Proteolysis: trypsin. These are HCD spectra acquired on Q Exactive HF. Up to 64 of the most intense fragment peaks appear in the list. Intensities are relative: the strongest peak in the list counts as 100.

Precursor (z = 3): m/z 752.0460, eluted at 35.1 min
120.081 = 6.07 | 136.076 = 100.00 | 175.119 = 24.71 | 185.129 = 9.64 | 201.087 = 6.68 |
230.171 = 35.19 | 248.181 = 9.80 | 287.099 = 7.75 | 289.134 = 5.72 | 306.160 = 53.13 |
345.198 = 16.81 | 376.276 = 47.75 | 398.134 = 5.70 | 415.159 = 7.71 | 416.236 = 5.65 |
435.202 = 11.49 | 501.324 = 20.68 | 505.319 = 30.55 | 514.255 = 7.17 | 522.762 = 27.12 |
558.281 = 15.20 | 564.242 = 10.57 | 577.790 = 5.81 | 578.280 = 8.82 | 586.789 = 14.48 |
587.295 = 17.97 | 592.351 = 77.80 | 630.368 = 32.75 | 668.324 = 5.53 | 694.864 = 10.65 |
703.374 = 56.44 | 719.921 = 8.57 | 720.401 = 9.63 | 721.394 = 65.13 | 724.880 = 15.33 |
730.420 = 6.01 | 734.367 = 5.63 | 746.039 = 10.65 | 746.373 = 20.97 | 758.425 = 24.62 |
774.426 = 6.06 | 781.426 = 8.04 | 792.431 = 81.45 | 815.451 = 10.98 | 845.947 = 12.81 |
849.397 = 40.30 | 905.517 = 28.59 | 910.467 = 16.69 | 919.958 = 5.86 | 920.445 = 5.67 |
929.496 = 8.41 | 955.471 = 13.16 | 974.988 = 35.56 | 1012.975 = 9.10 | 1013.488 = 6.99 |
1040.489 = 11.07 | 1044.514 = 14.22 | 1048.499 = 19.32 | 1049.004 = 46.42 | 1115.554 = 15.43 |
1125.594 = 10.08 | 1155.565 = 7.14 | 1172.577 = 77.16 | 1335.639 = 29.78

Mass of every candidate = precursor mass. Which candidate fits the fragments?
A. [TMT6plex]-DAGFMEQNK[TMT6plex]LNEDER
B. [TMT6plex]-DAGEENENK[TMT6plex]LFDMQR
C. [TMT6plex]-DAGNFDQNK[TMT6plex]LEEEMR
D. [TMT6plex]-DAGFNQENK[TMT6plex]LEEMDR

Option C. Matched b and y fragment ions: 6 for A, 6 for B, 17 for C and 7 for D.

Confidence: confident, 99%
Peak labels: {"120.081": "imm F", "175.119": "y1", "230.171": "whole tag", "289.134": "y2-NH3", "306.160": "y2", "345.198": "b1", "416.236": "b2", "435.202": "y3", "564.242": "y4", "587.295": "b4", "694.864": "y9-NH3 2+", "703.374": "y9 2+", "724.880": "b9 2+", "734.367": "b5", "746.039": "p-H2O 3+", "746.373": "p-NH3 3+", "781.426": "b10 2+", "845.947": "b11 2+", "849.397": "b6", "910.467": "b12 2+", "919.958": "y13 2+", "955.471": "y14 2+", "974.988": "b13 2+"}